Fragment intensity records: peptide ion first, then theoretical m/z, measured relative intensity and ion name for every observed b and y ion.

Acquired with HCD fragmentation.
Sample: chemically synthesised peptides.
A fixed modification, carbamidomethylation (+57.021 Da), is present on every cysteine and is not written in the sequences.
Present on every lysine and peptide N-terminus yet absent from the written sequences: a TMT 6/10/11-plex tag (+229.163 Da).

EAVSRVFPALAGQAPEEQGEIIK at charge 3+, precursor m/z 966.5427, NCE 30
[
- 359.213: 3 "b1"
- 376.276: 30 "y1"
- 430.250: 3 "b2"
- 489.360: 22 "y2"
- 509.798: 4 "b7^2"
- 529.318: 2 "b3"
- 558.324: 2 "b8^2"
- 593.843: 4 "b9^2"
- 602.444: 15 "y3"
- 636.356: 38 "y9^2"
- 650.385: 9 "b10^2"
- 671.874: 12 "y10^2"
- 685.903: 15 "b11^2"
- 714.414: 11 "b12^2"
- 731.486: 6 "y4"
- 778.443: 57 "b13^2"
- 788.508: 27 "y5"
- 813.962: 100 "b14^2"
- 862.488: 2 "b15^2"
- 871.520: 2 "b6"
- 916.567: 15 "y6"
- 927.010: 15 "b16^2"
- 940.520: 8 "y16^2"
- 991.531: 22 "b17^2"
- 1018.588: 9 "b7"
- 1045.609: 12 "y7"
- 1055.560: 20 "b18^2"
- 1084.071: 5 "b19^2"
- 1148.592: 17 "b20^2"
- 1174.652: 6 "y8"
- 1185.155: 4 "y20^2"
- 1186.678: 5 "b9"
- 1205.134: 13 "b21^2"
- 1234.689: 3 "y21^2"
- 1261.676: 12 "b22^2"
- 1271.704: 66 "y9"
- 1299.762: 8 "b10"
- 1342.742: 14 "y10"
- 1427.821: 4 "b12"
- 1527.822: 5 "y12"
- 1555.879: 9 "b13"
- 1626.917: 17 "b14"
]

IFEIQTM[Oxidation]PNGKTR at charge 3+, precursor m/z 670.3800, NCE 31
[
- 175.119: 29 "y1"
- 276.167: 5 "y2"
- 343.254: 80 "b1"
- 345.727: 9 "y4^2"
- 451.274: 61 "y6^2"
- 490.323: 18 "b2"
- 524.792: 11 "y7^2"
- 575.316: 14 "y8^2"
- 619.365: 88 "b3"
- 639.345: 18 "y9^2"
- 690.446: 6 "y4"
- 695.887: 41 "y10^2"
- 732.449: 68 "b4"
- 760.409: 21 "y11^2"
- 804.489: 6 "y5"
- 833.943: 100 "y12^2"
- 860.508: 55 "b5"
- 867.487: 9 "b11^2"
- 901.542: 82 "y6"
- 918.010: 20 "b12^2"
- 961.556: 32 "b6"
- 1048.577: 6 "y7"
- 1108.591: 20 "b7"
- 1149.625: 11 "y8"
]

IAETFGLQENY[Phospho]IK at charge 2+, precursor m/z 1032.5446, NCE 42
[
- 343.254: 82 "b1"
- 376.276: 100 "y1"
- 414.291: 63 "b2"
- 489.360: 31 "y2"
- 543.334: 74 "b3"
- 644.382: 41 "b4"
- 732.389: 10 "y3"
- 791.450: 23 "b5"
- 846.432: 13 "y4"
- 848.472: 62 "b6"
- 961.556: 24 "b7"
- 975.475: 3 "y5"
- 1089.614: 11 "b8"
- 1218.657: 5 "b9"
- 1273.639: 3 "y8"
- 1332.700: 6 "b10"
]

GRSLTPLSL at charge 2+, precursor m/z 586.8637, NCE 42
[
- 132.102: 33 "y1"
- 219.134: 52 "y2"
- 287.192: 4 "b1"
- 322.208: 11 "b4^2"
- 372.732: 35 "b5^2"
- 421.258: 38 "b6^2"
- 429.271: 16 "y4"
- 443.293: 9 "b2"
- 477.800: 46 "b7^2"
- 521.316: 19 "b8^2"
- 530.325: 100 "b3"
- 643.403: 9 "y6"
- 744.457: 18 "b5"
- 841.509: 8 "b6"
- 954.593: 5 "b7"
]

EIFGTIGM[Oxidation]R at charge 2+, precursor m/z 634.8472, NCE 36
[
- 175.119: 46 "y1"
- 359.213: 77 "b1"
- 472.297: 48 "b2"
- 619.365: 35 "b3"
- 650.329: 3 "y6"
- 676.387: 37 "b4"
- 777.434: 100 "b5"
- 797.397: 6 "y7"
- 890.518: 31 "b6"
- 910.482: 4 "y8"
- 947.540: 54 "b7"
- 1094.575: 3 "b8"
]

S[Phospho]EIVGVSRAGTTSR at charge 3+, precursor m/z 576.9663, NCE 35
[
- 175.119: 100 "y1"
- 262.151: 8 "y2"
- 363.199: 8 "y3"
- 374.707: 10 "y7^2"
- 397.169: 21 "b1"
- 418.223: 11 "y8^2"
- 464.246: 8 "y4"
- 467.757: 13 "y9^2"
- 496.268: 37 "y10^2"
- 521.268: 35 "y5"
- 526.211: 9 "b2"
- 545.802: 35 "y11^2"
- 569.297: 12 "b8^2"
- 592.305: 55 "y6"
- 602.344: 46 "y12^2"
- 633.326: 5 "b10^2"
- 639.295: 41 "b3"
- 666.865: 53 "y13^2"
- 748.406: 10 "y7"
- 795.385: 24 "b5"
]

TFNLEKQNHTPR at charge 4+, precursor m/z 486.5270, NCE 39
[
- 175.119: 25 "y1"
- 255.643: 14 "y4^2"
- 272.172: 39 "y2"
- 312.664: 3 "y5^2"
- 331.218: 38 "b1"
- 370.551: 1 "y7^3"
- 373.219: 32 "y3"
- 413.565: 1 "y8^3"
- 478.286: 64 "b2"
- 510.278: 28 "y4"
- 524.296: 2 "b9^3"
- 538.297: 5 "y11^3"
- 555.323: 33 "y7^2"
- 557.979: 2 "b10^3"
- 590.330: 5 "b11^3"
- 592.329: 100 "b3"
- 596.361: 41 "b6^2"
- 619.844: 19 "y8^2"
- 624.321: 17 "y5"
- 660.390: 20 "b7^2"
- 676.386: 6 "y9^2"
- 705.413: 21 "b4"
- 717.411: 19 "b8^2"
- 733.407: 3 "y10^2"
- 752.380: 7 "y6"
- 806.941: 2 "y11^2"
- 834.456: 9 "b5"
- 836.465: 1 "b10^2"
]

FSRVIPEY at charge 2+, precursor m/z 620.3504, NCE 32
[
- 182.081: 10 "y1"
- 311.124: 6 "y2"
- 360.224: 19 "b4^2"
- 377.239: 8 "b1"
- 408.177: 100 "y3"
- 416.766: 59 "b5^2"
- 464.271: 4 "b2"
- 465.292: 16 "b6^2"
- 521.261: 8 "y4"
- 529.813: 86 "b7^2"
- 719.440: 8 "b4"
- 776.430: 2 "y6"
- 832.524: 35 "b5"
- 863.462: 10 "y7"
- 1058.620: 6 "b7"
]

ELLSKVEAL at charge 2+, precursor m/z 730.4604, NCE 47
[
- 132.102: 3 "y1"
- 203.139: 2 "y2"
- 359.213: 100 "b1"
- 472.297: 49 "b2"
- 515.339: 9 "b5^2"
- 564.873: 3 "b6^2"
- 585.381: 25 "b3"
- 629.395: 3 "b7^2"
- 672.413: 13 "b4"
- 788.508: 2 "y5"
- 875.540: 8 "y6"
- 988.624: 2 "y7"
]

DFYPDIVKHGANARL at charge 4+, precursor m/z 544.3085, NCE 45
[
- 132.102: 2 "y1"
- 288.203: 2 "y2"
- 345.197: 100 "b1"
- 359.240: 4 "y3"
- 365.891: 1 "y8^3"
- 369.704: 7 "y7^2"
- 398.914: 1 "y9^3"
- 473.283: 4 "y4"
- 492.266: 79 "b2"
- 507.302: 1 "y12^3"
- 548.333: 13 "y8^2"
- 597.867: 12 "y9^2"
- 601.342: 27 "y6"
- 654.409: 4 "y10^2"
- 655.329: 40 "b3"
- 711.923: 3 "y11^2"
- 718.913: 2 "b8^2"
- 738.401: 11 "y7"
- 760.449: 2 "y12^2"
- 867.409: 27 "b5"
- 980.493: 2 "b6"
- 1079.561: 1 "b7"
]

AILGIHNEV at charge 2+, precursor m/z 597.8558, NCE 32
[
- 301.207: 7 "b1"
- 361.172: 8 "y3"
- 414.291: 12 "b2"
- 417.774: 84 "b6^2"
- 474.795: 94 "b7^2"
- 498.231: 24 "y4"
- 527.375: 11 "b3"
- 539.316: 100 "b8^2"
- 584.397: 62 "b4"
- 611.315: 1 "y5"
- 668.336: 2 "y6"
- 697.481: 99 "b5"
- 781.420: 1 "y7"
- 834.540: 13 "b6"
]

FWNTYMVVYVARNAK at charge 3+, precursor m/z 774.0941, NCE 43
[
- 376.276: 100 "y1"
- 377.239: 53 "b1"
- 447.313: 24 "y2"
- 561.356: 19 "y3"
- 563.318: 22 "b2"
- 677.361: 33 "b3"
- 717.457: 6 "y4"
- 778.409: 46 "b4"
- 788.494: 9 "y5"
- 941.472: 44 "b5"
- 1050.626: 14 "y7"
- 1072.512: 27 "b6"
- 1149.694: 12 "y8"
- 1171.581: 13 "b7"
- 1248.763: 8 "y9"
- 1542.866: 6 "y11"
]

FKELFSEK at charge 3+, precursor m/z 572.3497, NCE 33
[
- 367.752: 17 "b2^2"
- 376.276: 33 "y1"
- 377.239: 10 "b1"
- 432.273: 88 "b3^2"
- 488.815: 100 "b4^2"
- 505.318: 17 "y2"
- 562.349: 77 "b5^2"
- 592.350: 62 "y3"
- 605.865: 21 "b6^2"
- 669.905: 23 "y7^2"
- 670.387: 30 "b7^2"
- 739.419: 43 "y4"
- 852.503: 19 "y5"
- 863.539: 3 "b3"
- 976.623: 2 "b4"
- 981.545: 6 "y6"
]